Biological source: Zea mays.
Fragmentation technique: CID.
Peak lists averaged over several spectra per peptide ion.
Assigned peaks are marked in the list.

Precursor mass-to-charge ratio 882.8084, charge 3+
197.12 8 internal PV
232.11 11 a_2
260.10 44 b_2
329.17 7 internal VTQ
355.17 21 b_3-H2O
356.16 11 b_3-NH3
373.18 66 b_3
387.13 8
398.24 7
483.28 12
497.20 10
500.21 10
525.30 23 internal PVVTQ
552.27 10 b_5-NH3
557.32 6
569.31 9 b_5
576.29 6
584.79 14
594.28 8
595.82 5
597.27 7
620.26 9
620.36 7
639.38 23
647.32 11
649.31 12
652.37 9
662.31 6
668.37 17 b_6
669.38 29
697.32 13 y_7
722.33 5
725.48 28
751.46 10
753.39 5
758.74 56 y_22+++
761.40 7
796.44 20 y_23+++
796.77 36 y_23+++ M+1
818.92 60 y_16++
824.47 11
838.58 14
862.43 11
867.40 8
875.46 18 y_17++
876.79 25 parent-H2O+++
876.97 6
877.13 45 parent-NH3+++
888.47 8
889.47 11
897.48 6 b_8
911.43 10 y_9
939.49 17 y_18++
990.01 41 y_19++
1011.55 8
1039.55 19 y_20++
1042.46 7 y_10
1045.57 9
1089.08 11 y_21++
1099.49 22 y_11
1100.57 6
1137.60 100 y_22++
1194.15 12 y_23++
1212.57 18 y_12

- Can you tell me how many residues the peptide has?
  The peptide is 25 residues long.

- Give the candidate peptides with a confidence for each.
  QMIPVVTQIPTLILGMDVSHGSPGR
Assignment confidence: 98%